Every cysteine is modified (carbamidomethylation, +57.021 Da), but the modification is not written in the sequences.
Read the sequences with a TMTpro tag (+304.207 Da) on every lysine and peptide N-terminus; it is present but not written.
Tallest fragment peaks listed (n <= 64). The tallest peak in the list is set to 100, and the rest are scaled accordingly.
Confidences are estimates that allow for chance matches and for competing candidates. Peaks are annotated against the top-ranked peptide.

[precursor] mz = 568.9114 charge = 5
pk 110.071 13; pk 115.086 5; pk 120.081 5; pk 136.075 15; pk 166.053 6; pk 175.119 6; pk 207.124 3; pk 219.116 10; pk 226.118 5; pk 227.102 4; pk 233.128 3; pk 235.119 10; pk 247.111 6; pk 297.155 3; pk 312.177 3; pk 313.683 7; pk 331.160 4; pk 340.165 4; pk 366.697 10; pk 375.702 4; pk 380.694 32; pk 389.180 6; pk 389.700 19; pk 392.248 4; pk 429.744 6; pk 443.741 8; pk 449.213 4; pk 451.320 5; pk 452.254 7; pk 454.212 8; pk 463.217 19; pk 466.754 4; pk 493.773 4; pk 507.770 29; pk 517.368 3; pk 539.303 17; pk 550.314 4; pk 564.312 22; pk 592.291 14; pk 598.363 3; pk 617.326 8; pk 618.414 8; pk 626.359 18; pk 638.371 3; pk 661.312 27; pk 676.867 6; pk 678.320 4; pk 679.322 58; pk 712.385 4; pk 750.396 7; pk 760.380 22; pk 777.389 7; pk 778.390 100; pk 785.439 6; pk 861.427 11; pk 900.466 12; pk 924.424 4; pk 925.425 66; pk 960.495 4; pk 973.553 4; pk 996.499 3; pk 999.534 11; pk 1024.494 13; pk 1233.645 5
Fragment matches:
175.12	y1
312.18	y2
539.30	y5
638.37	y6
785.44	y7
900.47	y8
999.53	y9
1233.65	y11
617.33	y11++
392.25	b1
626.36	b3
313.68	b3++
443.74	b5++
507.77	b6++
564.31	b7++
676.87	b9++
712.39	b10++
598.36	a3
297.16	int(PQA)
389.18	int(PYQ)
449.21	int(PHVD)
110.07	immonium H
120.08	immonium F
136.08	immonium Y
Peptide call: SPHPYQLPQALAPHVDFVGGLHR 0.99
Molecular formula: C125[13C]7H199N35[15N]2O33 | Mass error: -0.0 ppm | Explained intensity: 29% | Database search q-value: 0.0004 | Protein's organism: Homo sapiens | Measured neutral mass: 2839.521 Da | Residues whose order the peaks leave open: P2-H3, P4-Y5, P8-Q9, L11-A12, P13-H14, G19-L21

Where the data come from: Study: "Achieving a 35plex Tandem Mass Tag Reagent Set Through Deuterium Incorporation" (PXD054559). The sample analysed here came from Homo sapiens. Digested with trypsin. How were the ions fragmented? By HCD.